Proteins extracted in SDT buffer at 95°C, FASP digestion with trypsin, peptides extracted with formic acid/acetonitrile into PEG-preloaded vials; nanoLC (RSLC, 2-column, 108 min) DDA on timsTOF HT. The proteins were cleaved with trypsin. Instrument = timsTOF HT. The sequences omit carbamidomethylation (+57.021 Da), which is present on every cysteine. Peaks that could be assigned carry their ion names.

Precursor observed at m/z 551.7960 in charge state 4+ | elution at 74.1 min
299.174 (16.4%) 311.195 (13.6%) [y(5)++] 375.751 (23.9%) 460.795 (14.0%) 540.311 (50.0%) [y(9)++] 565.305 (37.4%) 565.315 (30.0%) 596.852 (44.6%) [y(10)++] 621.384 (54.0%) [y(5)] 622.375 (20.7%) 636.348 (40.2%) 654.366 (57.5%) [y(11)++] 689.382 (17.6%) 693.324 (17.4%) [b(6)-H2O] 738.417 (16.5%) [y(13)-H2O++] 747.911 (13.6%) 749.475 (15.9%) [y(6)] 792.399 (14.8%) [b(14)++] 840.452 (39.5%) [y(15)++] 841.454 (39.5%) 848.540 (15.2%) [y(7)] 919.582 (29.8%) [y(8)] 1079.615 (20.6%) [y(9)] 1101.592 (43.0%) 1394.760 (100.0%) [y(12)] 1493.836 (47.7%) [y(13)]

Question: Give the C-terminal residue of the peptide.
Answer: R (arginine).

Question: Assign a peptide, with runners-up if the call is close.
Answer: YFTIGEVSDLCAVKPHVLR
P(correct): 99%

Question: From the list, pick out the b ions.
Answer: b14.

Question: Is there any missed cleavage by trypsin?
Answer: None.